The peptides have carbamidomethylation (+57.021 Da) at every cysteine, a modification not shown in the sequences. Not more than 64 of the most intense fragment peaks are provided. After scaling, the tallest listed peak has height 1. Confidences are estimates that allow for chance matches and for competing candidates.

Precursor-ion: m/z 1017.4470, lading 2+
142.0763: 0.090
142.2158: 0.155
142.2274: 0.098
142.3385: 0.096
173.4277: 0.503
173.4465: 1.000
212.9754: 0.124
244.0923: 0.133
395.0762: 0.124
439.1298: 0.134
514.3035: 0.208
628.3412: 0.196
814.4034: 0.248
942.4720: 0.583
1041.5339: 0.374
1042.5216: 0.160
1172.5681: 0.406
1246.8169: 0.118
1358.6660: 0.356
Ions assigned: int EN at 244.0923; y4 at 514.3035; y5 at 628.3412; y7 at 814.4034; y8 at 942.4720; y9 at 1041.5339; y10 at 1172.5681; y11 at 1358.6660
Candidate: SENESEWMVQADNPEIR (90%)
Modifications: none; Chemical formula: C84H128N24O33S; Precursor mass error: -0.1 ppm; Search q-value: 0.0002; From protein: Coiled-coil domain containing 185 (Ccdc185, Q3V118); Position in protein: 340-356; Precursor neutral mass: 2032.879 Da

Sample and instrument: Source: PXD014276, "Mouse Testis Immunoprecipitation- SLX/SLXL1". Taxon: Mus musculus. Sample details: material: testis lysate; treatment: SLX/SLXL1 antibody immunoprecipitation. Protein digestion was performed with trypsin. Peptide fragmentation: HCD.